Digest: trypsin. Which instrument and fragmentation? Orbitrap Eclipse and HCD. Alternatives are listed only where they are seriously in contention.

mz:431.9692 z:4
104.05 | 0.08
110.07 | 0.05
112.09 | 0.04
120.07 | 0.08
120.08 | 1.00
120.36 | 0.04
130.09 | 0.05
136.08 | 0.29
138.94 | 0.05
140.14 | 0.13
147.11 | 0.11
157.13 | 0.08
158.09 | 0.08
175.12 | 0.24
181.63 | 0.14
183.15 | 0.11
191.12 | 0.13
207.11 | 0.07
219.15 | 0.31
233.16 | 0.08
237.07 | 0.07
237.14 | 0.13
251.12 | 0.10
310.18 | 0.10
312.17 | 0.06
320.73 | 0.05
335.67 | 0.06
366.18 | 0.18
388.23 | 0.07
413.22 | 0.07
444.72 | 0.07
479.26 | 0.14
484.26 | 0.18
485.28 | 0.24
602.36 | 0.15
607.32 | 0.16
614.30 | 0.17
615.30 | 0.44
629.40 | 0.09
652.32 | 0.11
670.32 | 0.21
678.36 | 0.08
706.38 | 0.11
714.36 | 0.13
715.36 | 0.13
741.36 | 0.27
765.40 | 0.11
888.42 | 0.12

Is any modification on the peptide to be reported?
No reportable modification.

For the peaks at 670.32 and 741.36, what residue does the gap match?
Observed difference: 71.04. Matching residue: alanine (A). Residue mass: 71.04.

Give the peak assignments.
[(175.12, "y1"), (312.17, "y2"), (413.22, "y3"), (207.11, "y3^2"), (484.26, "y4"), (670.32, "y6"), (335.67, "y6^2"), (741.36, "y7"), (888.42, "y8"), (444.72, "y8^2"), (237.14, "b2"), (366.18, "b3"), (479.26, "b4"), (607.32, "b5"), (706.38, "b6"), (158.09, "y1-17"), (652.32, "y6-18"), (615.30, "y11-17^2"), (104.05, "Imm-M"), (110.07, "Imm-H"), (112.09, "Imm-R-17"), (120.08, "Imm-F")]

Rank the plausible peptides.
VHELQVMFAGEATHR
Estimated confidence: 99%

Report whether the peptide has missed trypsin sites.
None were missed.

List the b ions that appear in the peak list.
b2, b3, b4, b5 and b6.

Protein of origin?
Probable polyamine oxidase 5 (PAO5, Q9SU79), residues 491 to 505; number of other genes with the same peptide: 3.

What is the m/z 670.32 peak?
That's y6 at m/z 670.32, in other words the last 6 residues (GEATHR), charge 1+.